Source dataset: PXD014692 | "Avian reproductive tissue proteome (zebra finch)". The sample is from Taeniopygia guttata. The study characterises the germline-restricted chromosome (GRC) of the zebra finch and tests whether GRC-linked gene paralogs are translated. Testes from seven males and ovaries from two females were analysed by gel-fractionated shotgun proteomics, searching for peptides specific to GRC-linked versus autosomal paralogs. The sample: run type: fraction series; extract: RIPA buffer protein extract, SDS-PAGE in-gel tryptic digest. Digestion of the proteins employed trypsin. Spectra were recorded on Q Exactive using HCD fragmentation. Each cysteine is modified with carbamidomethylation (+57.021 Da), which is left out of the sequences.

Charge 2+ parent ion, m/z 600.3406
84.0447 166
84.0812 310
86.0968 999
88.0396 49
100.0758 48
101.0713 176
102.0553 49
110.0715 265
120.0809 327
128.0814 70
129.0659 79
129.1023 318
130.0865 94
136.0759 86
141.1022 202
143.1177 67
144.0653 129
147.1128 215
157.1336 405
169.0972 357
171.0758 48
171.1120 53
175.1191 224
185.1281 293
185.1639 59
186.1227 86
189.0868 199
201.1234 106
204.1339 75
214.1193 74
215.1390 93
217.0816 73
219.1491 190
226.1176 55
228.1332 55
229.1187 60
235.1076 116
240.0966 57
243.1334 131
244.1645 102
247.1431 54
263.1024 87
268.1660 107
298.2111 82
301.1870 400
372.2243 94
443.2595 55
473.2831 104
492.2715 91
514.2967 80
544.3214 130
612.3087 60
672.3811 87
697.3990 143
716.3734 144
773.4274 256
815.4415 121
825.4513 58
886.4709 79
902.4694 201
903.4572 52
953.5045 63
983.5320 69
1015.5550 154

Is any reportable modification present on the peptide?
Nope.

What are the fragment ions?
175.1191 → y1 +R
473.2831 → y4 +GQL
544.3214 → y5 +A
672.3811 → y6 +Q
773.4274 → y7 +T
902.4694 → y8 +E
1015.5550 → y9 +L
185.1281 → b2 +AI
298.2111 → b3 +L
157.1336 → a2
84.0447 → Imm-E-H2O
86.0968 → Imm-L/I
101.0713 → Imm-Q
102.0553 → Imm-E

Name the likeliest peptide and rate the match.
{"AILETQAGQLR": 0.99}